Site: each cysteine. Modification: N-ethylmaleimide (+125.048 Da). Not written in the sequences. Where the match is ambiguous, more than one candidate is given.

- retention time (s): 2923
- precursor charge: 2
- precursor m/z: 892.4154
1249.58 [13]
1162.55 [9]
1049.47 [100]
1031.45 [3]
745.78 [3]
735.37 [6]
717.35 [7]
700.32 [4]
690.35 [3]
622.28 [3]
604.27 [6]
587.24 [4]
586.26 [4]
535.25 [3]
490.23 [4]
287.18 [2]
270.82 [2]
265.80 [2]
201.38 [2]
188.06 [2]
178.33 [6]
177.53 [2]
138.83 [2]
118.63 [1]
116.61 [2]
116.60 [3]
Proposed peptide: YGSNLSIPASSSDMQAR - about even, 60% or other - about even, 40%
Precursor neutral mass: 1782.816 Da
What each peak is:
535.25 b5
604.27 b6-H2O
622.28 b6
717.35 b7-H2O
735.37 b7
1031.45 y10-H2O
1049.47 y10
1162.55 y11
1249.58 y12

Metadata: Species in the dataset: Yarrowia lipolytica and Rhodotorula toruloides. Conditions of this sample: strain: IFO0880; material: cells; method: label-free data-dependent acquisition, Orbitrap Fusion Lumos. Proteins were cut into peptides with trypsin. Fragmentation = HCD.